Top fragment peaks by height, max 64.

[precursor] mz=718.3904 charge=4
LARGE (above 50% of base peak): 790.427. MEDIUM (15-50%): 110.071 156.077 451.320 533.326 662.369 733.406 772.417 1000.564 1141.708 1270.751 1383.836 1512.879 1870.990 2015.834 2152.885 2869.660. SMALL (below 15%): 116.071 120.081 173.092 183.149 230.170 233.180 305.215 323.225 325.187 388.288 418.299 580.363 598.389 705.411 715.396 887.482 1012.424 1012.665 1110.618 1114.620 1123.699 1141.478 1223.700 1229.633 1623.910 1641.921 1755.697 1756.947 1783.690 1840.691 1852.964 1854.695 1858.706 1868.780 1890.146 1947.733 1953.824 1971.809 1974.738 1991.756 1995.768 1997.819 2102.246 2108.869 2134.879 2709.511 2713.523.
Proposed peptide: [TMTpro]-IDEAGPLNDEELEEK[TMTpro]EK[TMTpro]
Assignment confidence: 0.99
Calculated monoisotopic mass: 2869.5378 Da; Precursor mass error: -1.9 ppm; Intensity explained: 55%; Bond coverage: 16 of 16; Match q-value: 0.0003; Protein: SWI/SNF related, matrix associated, actin dependent regulator of chromatin, subfamily a, member 5 (Smarca5, A0A8I5ZQQ5); Location: 819-835; Stretches of unproven order: none
Matched peaks: 451.320 is y1, 580.363 is y2, 1012.665 is y3, 1141.708 is y4, 1270.751 is y5, 1383.836 is y6, 1512.879 is y7, 1641.921 is y8, 1756.947 is y9, 1870.990 is y10, 418.299 is b1, 533.326 is b2, 662.369 is b3, 733.406 is b4, 790.427 is b5, 887.482 is b6, 1000.564 is b7, 1229.633 is b9, 1123.699 is y4-H2O, 1623.910 is y8-H2O, 1852.964 is y10-H2O, 715.396 is b4-H2O, 772.417 is b5-H2O, 705.411 is a4, 325.187 is internal PLN, 305.215 is whole tag

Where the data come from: In terms of species, the sample is from Rattus norvegicus. The digest was prepared with trypsin. The spectra were recorded on Q Exactive HF.